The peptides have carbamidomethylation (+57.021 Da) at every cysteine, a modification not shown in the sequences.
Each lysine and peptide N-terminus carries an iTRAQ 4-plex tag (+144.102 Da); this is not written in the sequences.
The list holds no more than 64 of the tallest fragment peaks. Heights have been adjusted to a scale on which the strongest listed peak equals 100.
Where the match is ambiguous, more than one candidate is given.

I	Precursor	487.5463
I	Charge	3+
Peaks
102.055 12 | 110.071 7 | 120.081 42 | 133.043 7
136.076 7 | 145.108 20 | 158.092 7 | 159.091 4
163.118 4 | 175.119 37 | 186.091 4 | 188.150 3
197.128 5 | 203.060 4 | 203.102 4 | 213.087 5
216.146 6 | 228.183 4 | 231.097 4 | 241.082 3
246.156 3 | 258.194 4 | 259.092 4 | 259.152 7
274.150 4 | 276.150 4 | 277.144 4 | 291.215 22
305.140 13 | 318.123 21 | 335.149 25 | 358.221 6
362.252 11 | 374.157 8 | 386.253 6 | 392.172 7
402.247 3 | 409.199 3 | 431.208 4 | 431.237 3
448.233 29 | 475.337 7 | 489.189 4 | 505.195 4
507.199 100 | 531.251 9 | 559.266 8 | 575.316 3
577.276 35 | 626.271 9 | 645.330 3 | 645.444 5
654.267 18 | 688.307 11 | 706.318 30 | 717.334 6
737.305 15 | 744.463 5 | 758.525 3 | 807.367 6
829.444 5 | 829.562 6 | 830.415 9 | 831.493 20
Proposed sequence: CSDFTEEICR
How sure: confident
Mods: only the fixed ones
Formula: C56[13C]3H93N16[15N]O22S2
Calculated monoisotopic mass: 1459.6194 Da
Precursor mass error: -1.6 ppm
Share of listed intensity explained: 70%
Bond coverage: 9 of 9
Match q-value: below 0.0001
From protein: Isocitrate dehydrogenase [NAD] subunit alpha, mitochondrial (Idh3a, Q9D6R2)
Explained peaks: 102.06 -> imm. E | 120.08 -> imm. F | 133.04 -> imm. C(cam) | 145.11 -> tag ion | 158.09 -> y(1)-NH3 | 175.12 -> y(1) | 203.10 -> internal TE-CO | 213.09 -> internal TE-H2O | 231.10 -> internal TE | 241.08 -> internal EE-H2O | 259.09 -> internal EE | 277.14 -> a(1) | 305.14 -> b(1) | 318.12 -> y(2)-NH3 | 335.15 -> y(2) | 374.16 -> b(2)-H2O | 392.17 -> b(2) | 431.21 -> y(3)-NH3 | 448.23 -> y(3) | 489.19 -> b(3)-H2O | 507.20 -> b(3) | 559.27 -> y(4)-H2O | 577.28 -> y(4) | 626.27 -> a(4) | 654.27 -> b(4) | 688.31 -> y(5)-H2O | 706.32 -> y(5) | 737.31 -> b(5)-H2O | 807.37 -> y(6)

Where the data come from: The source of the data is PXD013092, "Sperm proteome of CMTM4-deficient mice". The sample was sourced from Mus musculus. The sample: material: sperm; itraq mix: Cmtm4 knockout and wild type. The peptides come from proteins digested with trypsin. Data were collected on Q Exactive.